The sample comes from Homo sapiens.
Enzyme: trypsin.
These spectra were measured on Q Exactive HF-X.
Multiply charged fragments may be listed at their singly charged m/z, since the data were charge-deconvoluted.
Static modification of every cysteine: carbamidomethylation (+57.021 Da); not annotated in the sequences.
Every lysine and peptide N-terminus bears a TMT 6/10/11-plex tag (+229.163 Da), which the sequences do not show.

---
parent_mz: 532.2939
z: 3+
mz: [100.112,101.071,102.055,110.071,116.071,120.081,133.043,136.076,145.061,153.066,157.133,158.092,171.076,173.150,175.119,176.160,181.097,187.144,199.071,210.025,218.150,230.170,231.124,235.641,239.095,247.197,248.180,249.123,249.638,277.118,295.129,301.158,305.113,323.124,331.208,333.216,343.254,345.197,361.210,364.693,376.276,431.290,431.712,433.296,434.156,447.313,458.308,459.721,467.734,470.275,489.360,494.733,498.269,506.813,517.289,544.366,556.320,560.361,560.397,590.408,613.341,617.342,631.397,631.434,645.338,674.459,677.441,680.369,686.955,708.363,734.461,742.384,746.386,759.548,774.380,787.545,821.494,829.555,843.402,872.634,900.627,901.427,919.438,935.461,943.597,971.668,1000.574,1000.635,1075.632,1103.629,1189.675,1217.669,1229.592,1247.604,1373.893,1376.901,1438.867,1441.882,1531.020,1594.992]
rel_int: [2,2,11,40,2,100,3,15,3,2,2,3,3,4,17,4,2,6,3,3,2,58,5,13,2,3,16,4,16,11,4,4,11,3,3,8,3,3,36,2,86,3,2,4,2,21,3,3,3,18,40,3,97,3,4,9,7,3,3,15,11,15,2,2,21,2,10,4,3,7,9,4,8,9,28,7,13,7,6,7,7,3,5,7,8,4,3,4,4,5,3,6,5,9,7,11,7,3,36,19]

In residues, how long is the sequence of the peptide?
A total of 10 residues.

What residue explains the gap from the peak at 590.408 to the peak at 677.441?
The step is 87.033; serine (S) has residue mass 87.032 and matches it.

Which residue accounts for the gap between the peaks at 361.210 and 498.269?
The step is 137.059; histidine (H) has residue mass 137.059 and matches it.

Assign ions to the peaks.
y(1) (376.28) | y(2) (489.36) | y(3) (590.41) | y(4) (677.44) | y(5) (734.46) | y(6) (821.49) | b(1) (361.21) | b(2) (498.27) | b(2)²⁺ (249.64) | b(3) (645.34) | b(4) (774.38) | b(6)²⁺ (459.72) | b(5)-H2O (843.40) | a(1) (333.22) | a(2) (470.28) | a(3) (617.34) | a(4) (746.39) | internal-SG (145.06) | internal-FE-CO (249.12) | internal-FE (277.12) | imm(E) (102.06) | imm(H) (110.07) | imm(F) (120.08) | intact tag (230.17)

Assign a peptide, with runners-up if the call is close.
MHFESGSTLK
Probability correct: 99%

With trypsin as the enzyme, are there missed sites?
Zero.

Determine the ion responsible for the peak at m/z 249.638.
The peak at m/z 249.638 comes from b(2)²⁺, that is, the first 2 residues (MH), charge 2+.

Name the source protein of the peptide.
Ubiquitin carboxyl-terminal hydrolase isozyme L3 (UCHL3, P15374), residues 111 to 120.

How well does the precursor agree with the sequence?
Since the calculated m/z is 532.2936, the error works out to +0.5 ppm.